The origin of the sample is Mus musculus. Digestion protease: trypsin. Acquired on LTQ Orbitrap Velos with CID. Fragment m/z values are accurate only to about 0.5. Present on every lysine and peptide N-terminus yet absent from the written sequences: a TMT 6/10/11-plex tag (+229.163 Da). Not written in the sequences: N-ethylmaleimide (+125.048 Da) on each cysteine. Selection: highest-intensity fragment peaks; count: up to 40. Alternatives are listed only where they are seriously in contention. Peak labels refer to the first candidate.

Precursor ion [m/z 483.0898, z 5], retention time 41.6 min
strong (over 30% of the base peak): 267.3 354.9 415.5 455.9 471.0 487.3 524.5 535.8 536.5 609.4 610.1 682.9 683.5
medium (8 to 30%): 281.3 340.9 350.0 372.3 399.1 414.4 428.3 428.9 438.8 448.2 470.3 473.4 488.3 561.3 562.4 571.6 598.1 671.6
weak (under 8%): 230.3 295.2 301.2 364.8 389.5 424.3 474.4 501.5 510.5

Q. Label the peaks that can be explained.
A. 473.4 y2 +PK | 364.8 y4++ +VR | 415.5 y5++ +T | 535.8 y7++ +IQ | 609.4 y8++ +F | 682.9 y9++ +F | 501.5 y10+++ +H | 571.6 y12+++ +PL | 301.2 b1 +A | 372.3 b2 +A | 487.3 b3 +D | 524.5 b8++ | 350.0 b8+++ | 598.1 b9++ +F | 671.6 b10++ +F | 448.2 b10+++ | 399.1 b9+++ or b6++ | 455.9 b7++ or y9+++ | 488.3 b3 iso1

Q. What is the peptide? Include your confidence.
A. AADGRPLHFFIQTVRPK
Confidence in the match: 99%

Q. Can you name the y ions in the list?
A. y2, y4, y5, y7, y8, y9, y10 and y12.